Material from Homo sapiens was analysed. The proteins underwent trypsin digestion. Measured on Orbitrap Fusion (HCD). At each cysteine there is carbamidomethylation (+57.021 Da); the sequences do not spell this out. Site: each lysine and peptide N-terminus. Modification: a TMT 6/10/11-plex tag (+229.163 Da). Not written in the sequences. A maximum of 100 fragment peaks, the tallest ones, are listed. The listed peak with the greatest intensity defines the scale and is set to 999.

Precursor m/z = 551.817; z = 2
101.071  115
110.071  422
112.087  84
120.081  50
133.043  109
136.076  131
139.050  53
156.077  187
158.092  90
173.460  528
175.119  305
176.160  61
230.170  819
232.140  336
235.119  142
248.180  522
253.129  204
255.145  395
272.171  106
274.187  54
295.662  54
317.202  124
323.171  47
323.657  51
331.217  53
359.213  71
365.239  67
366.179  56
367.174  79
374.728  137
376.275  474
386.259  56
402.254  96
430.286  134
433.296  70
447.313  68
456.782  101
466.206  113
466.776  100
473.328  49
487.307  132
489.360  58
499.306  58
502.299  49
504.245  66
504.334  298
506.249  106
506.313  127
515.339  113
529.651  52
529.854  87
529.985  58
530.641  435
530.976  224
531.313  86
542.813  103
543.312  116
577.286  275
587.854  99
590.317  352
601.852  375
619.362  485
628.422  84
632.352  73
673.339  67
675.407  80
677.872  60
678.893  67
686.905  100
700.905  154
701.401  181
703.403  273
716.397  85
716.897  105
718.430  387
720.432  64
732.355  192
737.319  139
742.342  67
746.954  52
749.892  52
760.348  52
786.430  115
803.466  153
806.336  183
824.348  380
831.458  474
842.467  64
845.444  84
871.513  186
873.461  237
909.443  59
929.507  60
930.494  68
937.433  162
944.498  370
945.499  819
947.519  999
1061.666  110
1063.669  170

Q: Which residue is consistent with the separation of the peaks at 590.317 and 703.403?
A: Here the gap is 113.086, a match for leucine or isoleucine (L/I) with its residue mass of 113.084.

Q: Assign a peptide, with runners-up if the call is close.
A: SICLQPR 0.98

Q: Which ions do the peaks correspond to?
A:
ion	m/z
y1	175.119
y2	272.171
y5	673.339
y6	786.430
b1	317.202
b2	430.286
b3	590.317
b4	703.403
b5	831.458
y1-17	158.092
y2-17	255.145
a4	675.407
a5	803.466
parent-18(2+)	542.813
Imm-Q	101.071
Imm-R-17	112.087
Imm-C(cam)	133.043
whole tag	230.170
parent-18(2+)+i	543.312